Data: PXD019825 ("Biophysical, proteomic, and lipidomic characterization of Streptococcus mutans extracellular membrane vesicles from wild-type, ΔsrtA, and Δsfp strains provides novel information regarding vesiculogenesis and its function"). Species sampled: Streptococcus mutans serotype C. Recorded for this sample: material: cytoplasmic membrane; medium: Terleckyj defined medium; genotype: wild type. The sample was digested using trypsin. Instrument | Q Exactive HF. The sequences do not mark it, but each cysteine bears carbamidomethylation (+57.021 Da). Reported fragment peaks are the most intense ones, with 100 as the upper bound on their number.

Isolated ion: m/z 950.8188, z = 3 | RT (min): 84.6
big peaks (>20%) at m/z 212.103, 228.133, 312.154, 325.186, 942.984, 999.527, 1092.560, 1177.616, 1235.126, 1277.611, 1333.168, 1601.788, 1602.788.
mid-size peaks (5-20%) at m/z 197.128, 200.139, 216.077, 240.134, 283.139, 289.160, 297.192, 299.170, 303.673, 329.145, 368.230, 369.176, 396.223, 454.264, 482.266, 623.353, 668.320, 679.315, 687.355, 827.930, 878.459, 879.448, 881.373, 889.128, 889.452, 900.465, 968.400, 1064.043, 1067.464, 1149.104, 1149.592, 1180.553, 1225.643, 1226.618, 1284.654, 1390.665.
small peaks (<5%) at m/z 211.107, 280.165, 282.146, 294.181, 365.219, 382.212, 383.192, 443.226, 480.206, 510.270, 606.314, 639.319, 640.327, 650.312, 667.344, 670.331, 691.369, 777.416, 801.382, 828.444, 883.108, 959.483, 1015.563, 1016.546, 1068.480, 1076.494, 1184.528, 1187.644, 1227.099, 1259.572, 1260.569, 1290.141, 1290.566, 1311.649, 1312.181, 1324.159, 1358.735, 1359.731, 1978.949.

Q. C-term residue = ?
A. Arginine (R).

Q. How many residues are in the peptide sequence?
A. Peptide length = 28 residues.

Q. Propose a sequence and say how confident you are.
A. GQPVDGLGEIETTATRPVEAAAPGVMQR [very strong]

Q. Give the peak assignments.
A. int. GLG = 228.133 | int. AAP = 240.134 | b3 = 283.139 | int. PVD = 312.154 | int. QPV = 325.186 | int. PVDG = 369.176 | b4 = 382.212 | b5-NH3 = 480.206 | b7-NH3 = 650.312 | b7 = 667.344 | y6-NH3 = 670.331 | y6 = 687.355 | y13(2+) = 691.369 | y15(2+) = 777.416 | y16(2+) = 827.930 | y17(2+) = 878.459 | y26(3+) = 889.128 | y9 = 900.465 | y18(2+) = 942.984 | y19(2+) = 999.527 | y20(2+) = 1064.043 | y21(2+) = 1092.560 | y22(2+) = 1149.104 | y23(2+) = 1177.616 | y12 = 1225.643 | y24-NH3(2+) = 1226.618 | y24(2+) = 1235.126 | y25(2+) = 1284.654 | y26-H2O(2+) = 1324.159 | y26(2+) = 1333.168